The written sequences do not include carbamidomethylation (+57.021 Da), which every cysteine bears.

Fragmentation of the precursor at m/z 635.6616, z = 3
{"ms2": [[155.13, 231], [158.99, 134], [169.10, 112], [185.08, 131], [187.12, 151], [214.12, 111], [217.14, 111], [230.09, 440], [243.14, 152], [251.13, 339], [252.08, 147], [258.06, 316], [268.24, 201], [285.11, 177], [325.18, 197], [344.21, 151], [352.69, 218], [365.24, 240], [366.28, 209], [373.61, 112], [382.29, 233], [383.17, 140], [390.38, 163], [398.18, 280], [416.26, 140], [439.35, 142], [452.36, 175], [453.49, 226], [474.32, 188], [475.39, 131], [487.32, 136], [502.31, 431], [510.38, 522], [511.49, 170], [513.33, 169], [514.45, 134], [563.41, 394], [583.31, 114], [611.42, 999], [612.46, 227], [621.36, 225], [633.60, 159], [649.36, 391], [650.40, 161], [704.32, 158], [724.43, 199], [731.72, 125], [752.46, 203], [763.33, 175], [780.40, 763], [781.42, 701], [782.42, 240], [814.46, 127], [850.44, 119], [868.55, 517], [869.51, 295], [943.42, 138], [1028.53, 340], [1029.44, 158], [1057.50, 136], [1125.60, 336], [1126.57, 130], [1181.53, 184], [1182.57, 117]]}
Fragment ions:
155.13  y1
268.24  y2
382.29  y3
510.38  y5
611.42  y6
724.43  y7
868.55  y9
1028.53  y10
1125.60  y11
563.41  y11 2+
365.24  b3
502.31  b4
649.36  b5
325.18  b5 2+
780.40  b6
439.35  b7 2+
1181.53  b10
474.32  a4
621.36  a5
752.46  a6
511.49  y5 isotope
612.46  y6 isotope
650.40  b5 isotope
869.51  y9 isotope
1029.44  y10 isotope
1126.57  y11 isotope
1182.57  b10 isotope
Proposed sequence: K[+8.0142]DIHFMPCSGLTGANIK[+8.0142]
Reliability: low
Also possible: K[+8.0142]DIHFMPCSGLTGANLK[+8.0142] (low)
Observed mass: 1903.963 Da

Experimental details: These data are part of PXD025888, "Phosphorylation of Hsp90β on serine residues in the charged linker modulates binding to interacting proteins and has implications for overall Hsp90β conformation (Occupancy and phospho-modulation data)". Sample source (organism): Homo sapiens. Instrument of acquisition: Orbitrap Fusion. MS2 resolution: low (0.5 m/z tolerance).